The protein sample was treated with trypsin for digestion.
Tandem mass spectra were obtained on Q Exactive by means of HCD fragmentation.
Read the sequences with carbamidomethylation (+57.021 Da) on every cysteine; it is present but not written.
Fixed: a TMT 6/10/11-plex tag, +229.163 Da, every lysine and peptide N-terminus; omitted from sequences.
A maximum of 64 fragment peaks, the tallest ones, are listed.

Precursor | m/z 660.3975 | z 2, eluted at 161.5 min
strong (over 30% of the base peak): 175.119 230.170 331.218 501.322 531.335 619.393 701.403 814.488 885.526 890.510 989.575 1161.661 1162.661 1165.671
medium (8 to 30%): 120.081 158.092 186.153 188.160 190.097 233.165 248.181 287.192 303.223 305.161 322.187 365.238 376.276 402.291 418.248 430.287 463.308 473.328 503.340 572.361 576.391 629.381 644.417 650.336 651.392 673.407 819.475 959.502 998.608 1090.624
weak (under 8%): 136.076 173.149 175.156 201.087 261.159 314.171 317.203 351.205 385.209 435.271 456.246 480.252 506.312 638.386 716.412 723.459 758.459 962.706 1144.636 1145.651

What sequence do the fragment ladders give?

Precursor record: m/z 660.3975 | charge 2+ | neutral mass 1318.780 Da.

Reading the y ions from the C-terminus, with water plus a proton (19.018) as the start:
y1 175.119: +156.101 = R
y2 322.187: +147.068 = F
y3 435.271: +113.084 = L/I
y4 506.312: +71.041 = A
y5 619.393: +113.081 = L/I
y7 819.475: +200.082 = possibly A + E (order not shown)
y8 890.510: +71.035 = A
y9 989.575: +99.065 = V
MH+ minus the last y ion: 330.21 = T with the terminal +229.16

b ladder (N-terminus first), start = proton (1.007):
b1 331.218: +330.211 = T with the terminal +229.16
b2 430.287: +99.069 = V
b3 501.322: +71.035 = A
b4 572.361: +71.039 = A
b5 701.403: +129.042 = E
b6 814.488: +113.085 = L/I
b7 885.526: +71.038 = A
b8 998.608: +113.082 = L/I
Step from the final b ion to the whole peptide (MH+ - H2O): 303.17 = possibly F + R (order not shown)

The peptide comes out as TVAAELAIFR, calculated mass 1318.781 Da. Note that the steps do not separate L from I.

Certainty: high
Fragment assignments: 701.40 = b5, 230.17 = intact tag, 175.12 = y1, 885.53 = b7, 814.49 = b6, 619.39 = y5, 331.22 = b1, 989.58 = y9, 890.51 = y8, 501.32 = b3, 120.08 = imm. F, 572.36 = b4, 305.16 = y2-NH3, 430.29 = b2, 418.25 = y3-NH3, 303.22 = a1, 819.48 = y7, 158.09 = y1-NH3, 322.19 = y2, 651.39 = p-H2O^2, 673.41 = a5, 998.61 = b8, 233.17 = IF-CO internal, 402.29 = a2, 473.33 = a3, 385.21 = AAEL internal, 506.31 = y4, 261.16 = IF internal, 314.17 = AEL internal, 201.09 = AE internal, 435.27 = y3